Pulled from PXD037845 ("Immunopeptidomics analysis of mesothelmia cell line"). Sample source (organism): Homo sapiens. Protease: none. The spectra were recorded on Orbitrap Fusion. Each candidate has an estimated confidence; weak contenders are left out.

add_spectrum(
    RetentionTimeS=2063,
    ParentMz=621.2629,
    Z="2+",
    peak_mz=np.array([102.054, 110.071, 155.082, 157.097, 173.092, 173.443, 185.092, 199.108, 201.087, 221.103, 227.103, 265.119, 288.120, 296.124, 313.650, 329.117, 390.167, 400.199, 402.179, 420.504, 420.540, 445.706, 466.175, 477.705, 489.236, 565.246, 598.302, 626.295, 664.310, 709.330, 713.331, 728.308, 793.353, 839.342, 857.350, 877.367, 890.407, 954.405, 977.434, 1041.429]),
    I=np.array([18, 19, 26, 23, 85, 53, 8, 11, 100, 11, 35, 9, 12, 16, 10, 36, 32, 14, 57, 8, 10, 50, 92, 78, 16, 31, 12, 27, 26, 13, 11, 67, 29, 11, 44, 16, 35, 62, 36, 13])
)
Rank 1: AESPEYVHM[Oxidation]Y
Match confidence: confident, 99%
Formula: C55H76N12O19S | Monoisotopic mass: 1240.5070 Da | Error: +3.4 ppm | Share of listed intensity explained: 85% | Bond coverage: 7 of 9 | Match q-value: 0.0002 | Protein: Serine protease FAM111A (FAM111A, Q96PZ2) | Neutral mass: 1240.511 Da | Residues whose order the peaks leave open: A1-E2, M9-Y10
Peak annotations:
- 102.05: imm(E)
- 110.07: imm(H)
- 157.10: int. SP-CO
- 173.09: a2+
- 185.09: int. SP
- 199.11: int. PE-CO
- 201.09: b2+
- 227.10: int. PE
- 265.12: y2-CH4SO+
- 288.12: b3+
- 329.12: y2+
- 390.17: int. PEY
- 400.20: int. YVH
- 402.18: y3-CH4SO+
- 445.71: y7-CH4SO++
- 466.18: y3+
- 477.71: y7++
- 489.24: int. PEYV
- 565.25: y4+
- 626.30: int. PEYVH
- 664.31: y5-CH4SO+
- 728.31: y5+
- 793.35: y6-CH4SO+
- 839.34: y6-H2O+
- 857.35: y6+
- 890.41: y7-CH4SO+
- 954.41: y7+
- 977.43: y8-CH4SO+
- 1041.43: y8+